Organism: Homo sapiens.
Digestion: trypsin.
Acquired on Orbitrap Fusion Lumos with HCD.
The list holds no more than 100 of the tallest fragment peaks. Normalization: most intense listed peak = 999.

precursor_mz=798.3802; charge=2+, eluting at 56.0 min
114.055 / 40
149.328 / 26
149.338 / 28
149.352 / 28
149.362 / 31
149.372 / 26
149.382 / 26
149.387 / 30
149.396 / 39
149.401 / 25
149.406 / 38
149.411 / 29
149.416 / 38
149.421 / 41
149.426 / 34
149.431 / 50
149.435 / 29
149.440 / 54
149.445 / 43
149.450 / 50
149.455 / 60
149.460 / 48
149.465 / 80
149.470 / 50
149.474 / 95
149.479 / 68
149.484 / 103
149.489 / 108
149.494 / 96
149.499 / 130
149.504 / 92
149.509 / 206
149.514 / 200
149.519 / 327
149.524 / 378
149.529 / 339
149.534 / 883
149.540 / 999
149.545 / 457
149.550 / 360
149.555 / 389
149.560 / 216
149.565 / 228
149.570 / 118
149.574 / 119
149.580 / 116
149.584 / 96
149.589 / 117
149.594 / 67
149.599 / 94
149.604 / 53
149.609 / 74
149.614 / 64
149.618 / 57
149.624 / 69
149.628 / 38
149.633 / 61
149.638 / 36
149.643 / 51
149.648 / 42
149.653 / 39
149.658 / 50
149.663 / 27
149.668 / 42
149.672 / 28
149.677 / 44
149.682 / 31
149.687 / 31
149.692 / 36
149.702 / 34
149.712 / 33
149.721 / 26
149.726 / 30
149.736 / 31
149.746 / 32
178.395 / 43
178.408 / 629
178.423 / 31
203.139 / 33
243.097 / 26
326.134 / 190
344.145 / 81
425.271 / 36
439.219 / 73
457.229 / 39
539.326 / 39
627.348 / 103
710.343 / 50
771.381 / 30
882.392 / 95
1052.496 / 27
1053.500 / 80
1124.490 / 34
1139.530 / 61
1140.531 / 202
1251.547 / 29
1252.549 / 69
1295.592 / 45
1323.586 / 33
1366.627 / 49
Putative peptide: no peptide assigned
Precursor neutral mass: 1594.746 Da